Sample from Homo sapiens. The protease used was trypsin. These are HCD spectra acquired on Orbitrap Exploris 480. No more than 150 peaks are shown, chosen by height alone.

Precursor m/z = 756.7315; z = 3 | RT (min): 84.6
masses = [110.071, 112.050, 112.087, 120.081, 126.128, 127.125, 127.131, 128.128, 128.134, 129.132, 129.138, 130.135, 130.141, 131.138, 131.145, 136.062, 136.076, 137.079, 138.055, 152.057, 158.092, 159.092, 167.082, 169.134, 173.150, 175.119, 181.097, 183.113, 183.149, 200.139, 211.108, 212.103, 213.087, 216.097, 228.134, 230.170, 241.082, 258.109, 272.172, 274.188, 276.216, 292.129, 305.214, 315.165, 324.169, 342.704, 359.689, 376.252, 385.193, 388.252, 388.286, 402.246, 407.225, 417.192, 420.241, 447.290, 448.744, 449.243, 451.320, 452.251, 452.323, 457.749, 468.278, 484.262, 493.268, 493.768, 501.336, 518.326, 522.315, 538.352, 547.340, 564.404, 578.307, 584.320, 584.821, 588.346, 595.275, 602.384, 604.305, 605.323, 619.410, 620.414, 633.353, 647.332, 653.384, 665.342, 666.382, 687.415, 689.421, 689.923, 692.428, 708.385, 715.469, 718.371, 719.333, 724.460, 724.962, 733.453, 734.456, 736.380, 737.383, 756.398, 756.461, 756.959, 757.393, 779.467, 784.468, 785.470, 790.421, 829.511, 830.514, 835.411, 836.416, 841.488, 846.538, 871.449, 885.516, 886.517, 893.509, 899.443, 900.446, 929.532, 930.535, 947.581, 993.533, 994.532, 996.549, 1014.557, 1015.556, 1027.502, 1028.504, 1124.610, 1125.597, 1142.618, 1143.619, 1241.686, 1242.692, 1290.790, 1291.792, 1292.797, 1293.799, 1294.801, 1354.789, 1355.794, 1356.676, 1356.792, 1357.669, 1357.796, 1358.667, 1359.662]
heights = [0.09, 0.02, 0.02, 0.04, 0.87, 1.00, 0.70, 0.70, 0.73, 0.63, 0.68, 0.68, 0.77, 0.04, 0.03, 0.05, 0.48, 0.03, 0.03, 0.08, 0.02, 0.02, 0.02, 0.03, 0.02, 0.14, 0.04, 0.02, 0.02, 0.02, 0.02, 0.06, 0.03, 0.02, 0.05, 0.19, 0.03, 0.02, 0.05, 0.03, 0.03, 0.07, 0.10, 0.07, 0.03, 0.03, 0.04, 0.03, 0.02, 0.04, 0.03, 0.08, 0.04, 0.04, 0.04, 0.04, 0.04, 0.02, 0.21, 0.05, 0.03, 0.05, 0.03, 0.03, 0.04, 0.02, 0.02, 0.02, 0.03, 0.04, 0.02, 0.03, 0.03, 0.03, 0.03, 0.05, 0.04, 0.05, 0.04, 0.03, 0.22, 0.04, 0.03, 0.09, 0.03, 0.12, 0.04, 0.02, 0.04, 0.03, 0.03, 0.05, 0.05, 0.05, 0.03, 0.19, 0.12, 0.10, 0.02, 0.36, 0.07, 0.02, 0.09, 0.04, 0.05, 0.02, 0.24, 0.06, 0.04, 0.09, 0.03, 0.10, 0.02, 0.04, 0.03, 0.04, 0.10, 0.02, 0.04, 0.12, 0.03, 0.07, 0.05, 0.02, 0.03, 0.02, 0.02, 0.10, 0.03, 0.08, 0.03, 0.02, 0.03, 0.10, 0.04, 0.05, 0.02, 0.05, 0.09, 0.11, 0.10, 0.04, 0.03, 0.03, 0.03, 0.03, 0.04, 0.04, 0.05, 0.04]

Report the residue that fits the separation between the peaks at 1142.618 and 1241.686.
The distance between the peaks is 99.068, which fits the residue mass of valine (V), 99.068.

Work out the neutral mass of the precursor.
From (m/z − 1.00728) × 3 we get 2267.173 Da.

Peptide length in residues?
18 residues long.

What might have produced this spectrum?
[+304.2071]-DGTSAYQVQETPVSQVVR 0.99

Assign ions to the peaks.
tag reporter 127.125
tag reporter 126.128
tag reporter 130.141
tag reporter 128.134
tag reporter 127.131
tag reporter 128.128
tag reporter 129.138
tag reporter 130.135
tag reporter 129.132
Imm-Y 136.076
b5 736.380
y7 784.468
y1 175.119
b6 899.443
b4 665.342
whole tag 305.214
y10 1142.618
y8 885.516
y9 1014.557
b4-H2O 647.332
b7 1027.502
b5 iso1 737.383
int. VSQ 315.165
y7 iso1 785.470
y11 1241.686
b5-H2O 718.371
y5 588.346
a5 708.385
y10 iso1 1143.619
b1 420.241
a6 871.449
tag reporter 131.138
y10-NH3 1125.597
Imm-Y iso1 137.079
y9 iso1 1015.556
b7 iso1 1028.504
b3 578.307
b6 iso1 900.446
tag reporter 131.145
y2 274.188
y10-H2O 1124.610
y11 iso1 1242.692
y9-H2O 996.549
y8 iso1 886.517
y6 687.415
y1-NH3 158.092
Imm-R-NH3 112.087
Probably mixed in: [+304.2071]-M[+15.9949]LTINPAK[+304.2071]/2 at m/z 756.46, with y1 451.320, y3 619.410, b3 666.382, y4 733.453, b4 779.467, y5 846.538, b5 893.509, y6 947.581